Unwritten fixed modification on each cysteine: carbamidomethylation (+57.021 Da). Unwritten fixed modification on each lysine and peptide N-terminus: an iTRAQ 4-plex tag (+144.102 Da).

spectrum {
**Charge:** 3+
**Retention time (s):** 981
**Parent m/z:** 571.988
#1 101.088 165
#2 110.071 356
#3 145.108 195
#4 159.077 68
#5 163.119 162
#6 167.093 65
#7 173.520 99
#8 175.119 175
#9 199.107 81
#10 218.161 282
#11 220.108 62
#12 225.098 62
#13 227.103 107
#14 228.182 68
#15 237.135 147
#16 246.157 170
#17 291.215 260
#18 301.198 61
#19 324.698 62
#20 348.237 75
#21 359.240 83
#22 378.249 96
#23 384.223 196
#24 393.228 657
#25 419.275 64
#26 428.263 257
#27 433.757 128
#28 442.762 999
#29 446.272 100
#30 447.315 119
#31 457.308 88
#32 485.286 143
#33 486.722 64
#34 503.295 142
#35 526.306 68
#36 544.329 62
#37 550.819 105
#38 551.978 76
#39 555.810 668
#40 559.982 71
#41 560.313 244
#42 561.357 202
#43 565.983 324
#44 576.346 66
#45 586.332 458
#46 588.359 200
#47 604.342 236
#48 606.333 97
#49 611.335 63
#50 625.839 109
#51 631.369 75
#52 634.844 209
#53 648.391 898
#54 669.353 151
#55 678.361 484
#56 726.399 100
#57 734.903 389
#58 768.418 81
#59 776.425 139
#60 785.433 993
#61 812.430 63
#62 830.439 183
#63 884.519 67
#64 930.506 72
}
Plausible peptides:
* TLSGTPEVHSNKR (almost certain)
From protein: Collagen alpha-3(VI) chain (COL6A3, P12111) | Observed mass: 1712.942 Da
Peak identities: 110.071 -> imm H; 145.108 -> tag ion; 159.077 -> internal GT; 175.119 -> y1; 199.107 -> internal TP; 218.161 -> a1; 225.098 -> internal HS; 227.103 -> internal PE; 237.135 -> internal VH; 246.157 -> b1; 324.698 -> y4^2+; 359.240 -> b2; 384.223 -> y5-H2O^2+; 393.228 -> y5^2+; 428.263 -> b3-H2O; 433.757 -> y6-H2O^2+; 442.762 -> y6^2+; 446.272 -> b3; 447.315 -> y2; 485.286 -> b4-H2O; 503.295 -> b4; 544.329 -> y3-NH3; 555.810 -> y8^2+; 561.357 -> y3; 565.983 -> prec-H2O^3+; 576.346 -> a5; 586.332 -> b5-H2O; 604.342 -> b5; 606.333 -> y9^2+; 611.335 -> internal HSNK; 625.839 -> y10-H2O^2+; 631.369 -> y4-NH3; 634.844 -> y10^2+; 648.391 -> y4; 669.353 -> y11-H2O^2+; 678.361 -> y11^2+; 734.903 -> y12^2+; 768.418 -> y5-NH3; 812.430 -> b7-H2O; 830.439 -> b7; 884.519 -> y6

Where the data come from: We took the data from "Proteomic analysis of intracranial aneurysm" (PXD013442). Taxon: Homo sapiens. Sample conditions: material: brain vessel tissue; groups in itraq mix: control and three intracranial aneurysm subgroups (pooled). Enzymatic digestion was performed using trypsin. Spectra were acquired by HCD fragmentation; the instrument was LTQ Orbitrap.